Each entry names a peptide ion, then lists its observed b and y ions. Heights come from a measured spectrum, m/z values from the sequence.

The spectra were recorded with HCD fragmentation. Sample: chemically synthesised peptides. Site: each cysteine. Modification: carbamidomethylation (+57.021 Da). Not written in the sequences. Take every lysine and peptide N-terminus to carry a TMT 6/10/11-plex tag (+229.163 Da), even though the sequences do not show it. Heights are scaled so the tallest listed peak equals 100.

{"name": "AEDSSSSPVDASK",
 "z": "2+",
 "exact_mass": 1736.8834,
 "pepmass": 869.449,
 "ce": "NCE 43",
 "data": [
  {"mz": 301.207, "intensity": 48, "annotation": "b1+"},
  {"mz": 376.276, "intensity": 50, "annotation": "y1+"},
  {"mz": 430.250, "intensity": 40, "annotation": "b2+"},
  {"mz": 463.308, "intensity": 38, "annotation": "y2+"},
  {"mz": 534.345, "intensity": 85, "annotation": "y3+"},
  {"mz": 545.277, "intensity": 100, "annotation": "b3+"},
  {"mz": 632.309, "intensity": 21, "annotation": "b4+"},
  {"mz": 649.372, "intensity": 21, "annotation": "y4+"},
  {"mz": 719.341, "intensity": 19, "annotation": "b5+"},
  {"mz": 806.373, "intensity": 20, "annotation": "b6+"},
  {"mz": 845.493, "intensity": 27, "annotation": "y6+"},
  {"mz": 893.405, "intensity": 21, "annotation": "b7+"},
  {"mz": 932.525, "intensity": 6, "annotation": "y7+"},
  {"mz": 990.458, "intensity": 2, "annotation": "b8+"},
  {"mz": 1019.557, "intensity": 4, "annotation": "y8+"},
  {"mz": 1089.526, "intensity": 3, "annotation": "b9+"},
  {"mz": 1106.589, "intensity": 4, "annotation": "y9+"},
  {"mz": 1193.621, "intensity": 6, "annotation": "y10+"},
  {"mz": 1204.553, "intensity": 18, "annotation": "b10+"},
  {"mz": 1275.590, "intensity": 3, "annotation": "b11+"},
  {"mz": 1308.648, "intensity": 2, "annotation": "y11+"},
  {"mz": 1362.622, "intensity": 1, "annotation": "b12+"},
  {"mz": 1437.691, "intensity": 1, "annotation": "y12+"}
]}

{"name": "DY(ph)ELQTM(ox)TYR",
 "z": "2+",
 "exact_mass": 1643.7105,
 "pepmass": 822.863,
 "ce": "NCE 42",
 "data": [
  {"mz": 175.119, "intensity": 98, "annotation": "y1+"},
  {"mz": 338.182, "intensity": 63, "annotation": "y2+"},
  {"mz": 345.197, "intensity": 72, "annotation": "b1+"},
  {"mz": 439.230, "intensity": 25, "annotation": "y3+"},
  {"mz": 588.227, "intensity": 26, "annotation": "b2+"},
  {"mz": 717.269, "intensity": 100, "annotation": "b3+"},
  {"mz": 830.353, "intensity": 66, "annotation": "b4+"},
  {"mz": 958.412, "intensity": 21, "annotation": "b5+"},
  {"mz": 1059.460, "intensity": 2, "annotation": "b6+"}
]}

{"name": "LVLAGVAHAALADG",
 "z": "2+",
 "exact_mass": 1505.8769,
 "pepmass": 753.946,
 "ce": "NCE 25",
 "data": [
  {"mz": 262.103, "intensity": 2, "annotation": "y3+"},
  {"mz": 343.254, "intensity": 3, "annotation": "b1+"},
  {"mz": 442.323, "intensity": 3, "annotation": "b2+"},
  {"mz": 446.225, "intensity": 2, "annotation": "y5+"},
  {"mz": 495.819, "intensity": 27, "annotation": "b8++"},
  {"mz": 517.262, "intensity": 3, "annotation": "y6+"},
  {"mz": 531.337, "intensity": 49, "annotation": "b9++"},
  {"mz": 555.407, "intensity": 3, "annotation": "b3+"},
  {"mz": 566.856, "intensity": 100, "annotation": "b10++"},
  {"mz": 623.398, "intensity": 96, "annotation": "b11++"},
  {"mz": 626.444, "intensity": 2, "annotation": "b4+"},
  {"mz": 654.321, "intensity": 6, "annotation": "y7+"},
  {"mz": 658.916, "intensity": 73, "annotation": "b12++"},
  {"mz": 683.465, "intensity": 2, "annotation": "b5+"},
  {"mz": 716.430, "intensity": 72, "annotation": "b13++"},
  {"mz": 725.358, "intensity": 3, "annotation": "y8+"},
  {"mz": 782.534, "intensity": 8, "annotation": "b6+"},
  {"mz": 853.571, "intensity": 13, "annotation": "b7+"},
  {"mz": 881.448, "intensity": 1, "annotation": "y10+"},
  {"mz": 952.485, "intensity": 2, "annotation": "y11+"},
  {"mz": 990.630, "intensity": 5, "annotation": "b8+"},
  {"mz": 1061.667, "intensity": 3, "annotation": "b9+"},
  {"mz": 1164.637, "intensity": 2, "annotation": "y13+"}
]}

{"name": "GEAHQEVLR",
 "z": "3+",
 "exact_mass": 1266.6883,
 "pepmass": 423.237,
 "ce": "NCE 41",
 "data": [
  {"mz": 175.119, "intensity": 43, "annotation": "y1+"},
  {"mz": 287.192, "intensity": 13, "annotation": "b1+"},
  {"mz": 288.203, "intensity": 11, "annotation": "y2+"},
  {"mz": 312.669, "intensity": 5, "annotation": "b4++"},
  {"mz": 376.698, "intensity": 5, "annotation": "b5++"},
  {"mz": 387.271, "intensity": 13, "annotation": "y3+"},
  {"mz": 391.219, "intensity": 2, "annotation": "y6++"},
  {"mz": 416.234, "intensity": 100, "annotation": "b2+"},
  {"mz": 441.219, "intensity": 2, "annotation": "b6++"},
  {"mz": 487.271, "intensity": 54, "annotation": "b3+"},
  {"mz": 516.314, "intensity": 16, "annotation": "y4+"},
  {"mz": 624.330, "intensity": 8, "annotation": "b4+"},
  {"mz": 644.373, "intensity": 19, "annotation": "y5+"},
  {"mz": 781.432, "intensity": 2, "annotation": "y6+"}
]}

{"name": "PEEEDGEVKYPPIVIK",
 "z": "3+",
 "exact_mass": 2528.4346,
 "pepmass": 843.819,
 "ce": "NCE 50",
 "data": [
  {"mz": 327.223, "intensity": 3, "annotation": "b1+"},
  {"mz": 376.276, "intensity": 100, "annotation": "y1+"},
  {"mz": 456.266, "intensity": 52, "annotation": "b2+"},
  {"mz": 489.360, "intensity": 65, "annotation": "y2+"},
  {"mz": 585.308, "intensity": 37, "annotation": "b3+"},
  {"mz": 588.428, "intensity": 44, "annotation": "y3+"},
  {"mz": 701.512, "intensity": 8, "annotation": "y4+"},
  {"mz": 714.351, "intensity": 22, "annotation": "b4+"},
  {"mz": 736.388, "intensity": 10, "annotation": "b9++"},
  {"mz": 798.565, "intensity": 16, "annotation": "y5+"},
  {"mz": 817.919, "intensity": 2, "annotation": "b10++"},
  {"mz": 829.378, "intensity": 61, "annotation": "b5+"},
  {"mz": 886.399, "intensity": 29, "annotation": "b6+"},
  {"mz": 895.618, "intensity": 11, "annotation": "y6+"},
  {"mz": 1015.442, "intensity": 63, "annotation": "b7+"},
  {"mz": 1114.510, "intensity": 14, "annotation": "b8+"}
]}

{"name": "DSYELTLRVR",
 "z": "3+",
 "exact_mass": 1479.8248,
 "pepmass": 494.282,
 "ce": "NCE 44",
 "data": [
  {"mz": 175.119, "intensity": 75, "annotation": "y1+"},
  {"mz": 215.648, "intensity": 2, "annotation": "y3++"},
  {"mz": 272.190, "intensity": 6, "annotation": "y4++"},
  {"mz": 274.187, "intensity": 21, "annotation": "y2+"},
  {"mz": 322.714, "intensity": 5, "annotation": "y5++"},
  {"mz": 345.197, "intensity": 49, "annotation": "b1+"},
  {"mz": 379.256, "intensity": 24, "annotation": "y6++"},
  {"mz": 430.288, "intensity": 4, "annotation": "y3+"},
  {"mz": 432.229, "intensity": 100, "annotation": "b2+"},
  {"mz": 443.777, "intensity": 4, "annotation": "y7++"},
  {"mz": 525.309, "intensity": 4, "annotation": "y8++"},
  {"mz": 543.373, "intensity": 5, "annotation": "y4+"},
  {"mz": 568.825, "intensity": 18, "annotation": "y9++"},
  {"mz": 595.292, "intensity": 58, "annotation": "b3+"},
  {"mz": 604.330, "intensity": 3, "annotation": "b8++"},
  {"mz": 644.420, "intensity": 8, "annotation": "y5+"},
  {"mz": 724.335, "intensity": 48, "annotation": "b4+"},
  {"mz": 757.504, "intensity": 4, "annotation": "y6+"},
  {"mz": 837.419, "intensity": 6, "annotation": "b5+"},
  {"mz": 886.547, "intensity": 3, "annotation": "y7+"},
  {"mz": 938.467, "intensity": 2, "annotation": "b6+"},
  {"mz": 1051.551, "intensity": 1, "annotation": "b7+"}
]}

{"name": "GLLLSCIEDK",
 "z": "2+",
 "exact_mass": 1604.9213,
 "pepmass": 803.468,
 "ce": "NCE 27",
 "data": [
  {"mz": 287.192, "intensity": 8, "annotation": "b1+"},
  {"mz": 376.276, "intensity": 100, "annotation": "y1+"},
  {"mz": 400.276, "intensity": 26, "annotation": "b2+"},
  {"mz": 491.303, "intensity": 19, "annotation": "y2+"},
  {"mz": 513.360, "intensity": 31, "annotation": "b3+"},
  {"mz": 620.345, "intensity": 9, "annotation": "y3+"},
  {"mz": 626.444, "intensity": 28, "annotation": "b4+"},
  {"mz": 713.476, "intensity": 11, "annotation": "b5+"},
  {"mz": 733.429, "intensity": 6, "annotation": "y4+"},
  {"mz": 873.507, "intensity": 5, "annotation": "b6+"},
  {"mz": 893.460, "intensity": 8, "annotation": "y5+"},
  {"mz": 980.492, "intensity": 16, "annotation": "y6+"},
  {"mz": 986.591, "intensity": 3, "annotation": "b7+"},
  {"mz": 1093.576, "intensity": 8, "annotation": "y7+"},
  {"mz": 1115.633, "intensity": 5, "annotation": "b8+"},
  {"mz": 1206.660, "intensity": 5, "annotation": "y8+"},
  {"mz": 1230.660, "intensity": 18, "annotation": "b9+"}
]}

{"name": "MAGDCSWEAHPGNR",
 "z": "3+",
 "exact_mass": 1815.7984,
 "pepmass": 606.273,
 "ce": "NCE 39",
 "data": [
  {"mz": 175.119, "intensity": 15, "annotation": "y1+"},
  {"mz": 290.651, "intensity": 6, "annotation": "y5++"},
  {"mz": 346.183, "intensity": 5, "annotation": "y3+"},
  {"mz": 361.211, "intensity": 8, "annotation": "b1+"},
  {"mz": 432.248, "intensity": 11, "annotation": "b2+"},
  {"mz": 443.236, "intensity": 100, "annotation": "y4+"},
  {"mz": 483.731, "intensity": 2, "annotation": "y8++"},
  {"mz": 489.269, "intensity": 7, "annotation": "b3+"},
  {"mz": 580.295, "intensity": 19, "annotation": "y5+"},
  {"mz": 604.296, "intensity": 32, "annotation": "b4+"},
  {"mz": 651.332, "intensity": 29, "annotation": "y6+"},
  {"mz": 736.318, "intensity": 5, "annotation": "b11++"},
  {"mz": 764.327, "intensity": 17, "annotation": "b5+"},
  {"mz": 780.375, "intensity": 18, "annotation": "y7+"},
  {"mz": 851.359, "intensity": 35, "annotation": "b6+"},
  {"mz": 966.454, "intensity": 7, "annotation": "y8+"},
  {"mz": 1037.438, "intensity": 11, "annotation": "b7+"},
  {"mz": 1053.486, "intensity": 3, "annotation": "y9+"},
  {"mz": 1166.481, "intensity": 11, "annotation": "b8+"},
  {"mz": 1237.518, "intensity": 8, "annotation": "b9+"}
]}